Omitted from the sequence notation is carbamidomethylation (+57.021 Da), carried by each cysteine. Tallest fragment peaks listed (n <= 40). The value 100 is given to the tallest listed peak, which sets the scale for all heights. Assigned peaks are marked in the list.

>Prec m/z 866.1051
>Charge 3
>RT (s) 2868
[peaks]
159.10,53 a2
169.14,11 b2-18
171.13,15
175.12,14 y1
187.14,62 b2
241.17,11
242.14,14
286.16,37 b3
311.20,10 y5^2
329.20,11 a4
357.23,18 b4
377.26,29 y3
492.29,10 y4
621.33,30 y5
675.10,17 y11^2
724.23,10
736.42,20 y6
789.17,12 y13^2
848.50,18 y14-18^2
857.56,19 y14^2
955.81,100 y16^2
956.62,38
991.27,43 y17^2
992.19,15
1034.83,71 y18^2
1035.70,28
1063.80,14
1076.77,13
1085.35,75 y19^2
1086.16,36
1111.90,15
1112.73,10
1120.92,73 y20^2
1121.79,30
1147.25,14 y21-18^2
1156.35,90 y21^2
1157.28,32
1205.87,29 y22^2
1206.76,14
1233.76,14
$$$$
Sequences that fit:
- SVVAATSAPVHLDVLREDDEDTTR, probability 99%
Modifications: none
Calculated monoisotopic mass: 2595.2776 Da
Precursor error: +6.1 ppm
Explained intensity: 74%
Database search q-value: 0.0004
From protein: Leucine-rich repeat protein (LRRP), putative (Tb11.01.4390, Q382S6)
Location: 441-464
Taxon: Trypanosoma brucei
Residues whose order the peaks leave open: S1-V2, P9-V10, L12-D13, V14-D18

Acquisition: Species of origin: Trypanosoma brucei. Recorded for this sample: strain: procyclic form 29-13; material: mitochondrial extract; extract: streptavidin pulldown of biotinylated proteins; genotype: parental (no TurboID). Peptides were generated by digestion with trypsin. For these measurements the instrument was Orbitrap Fusion Lumos and fragmentation was done by HCD. Fragment tolerance: 0.5 m/z.